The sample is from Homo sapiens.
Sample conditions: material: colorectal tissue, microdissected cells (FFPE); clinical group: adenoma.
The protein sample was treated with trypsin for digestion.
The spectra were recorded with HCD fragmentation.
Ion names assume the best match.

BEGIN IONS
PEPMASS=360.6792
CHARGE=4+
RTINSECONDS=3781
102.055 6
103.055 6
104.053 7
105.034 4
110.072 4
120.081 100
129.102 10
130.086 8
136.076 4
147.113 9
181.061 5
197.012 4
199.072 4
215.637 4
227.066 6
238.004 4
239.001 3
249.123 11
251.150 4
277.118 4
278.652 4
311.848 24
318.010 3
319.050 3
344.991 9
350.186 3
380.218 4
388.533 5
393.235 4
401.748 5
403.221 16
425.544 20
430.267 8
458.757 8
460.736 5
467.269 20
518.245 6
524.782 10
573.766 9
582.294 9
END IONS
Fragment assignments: [(147.113, "y1 +K"), (401.748, "y6^2"), (467.269, "y7^2 +M"), (311.848, "y7^3"), (524.782, "y8^2 +D"), (582.294, "y9^2 +D"), (388.533, "y9^3"), (277.118, "b2 +FE"), (129.102, "y1-H2O"), (130.086, "y1-NH3"), (393.235, "y6-NH3^2"), (458.757, "y7-NH3^2"), (573.766, "b9-H2O^2"), (249.123, "a2"), (102.055, "E immonium"), (104.053, "M immonium"), (120.081, "F immonium")]
Candidate: FEDDMRTLREK, high
Precursor mass error: +0.2 ppm
Matched intensity: 65%
Source protein: Trafficking protein particle complex subunit 10 (TRAPPC10, P48553)
Organism: Homo sapiens
Precursor neutral mass: 1438.688 Da
Residues the ladder does not order: F1-E2, R6-E10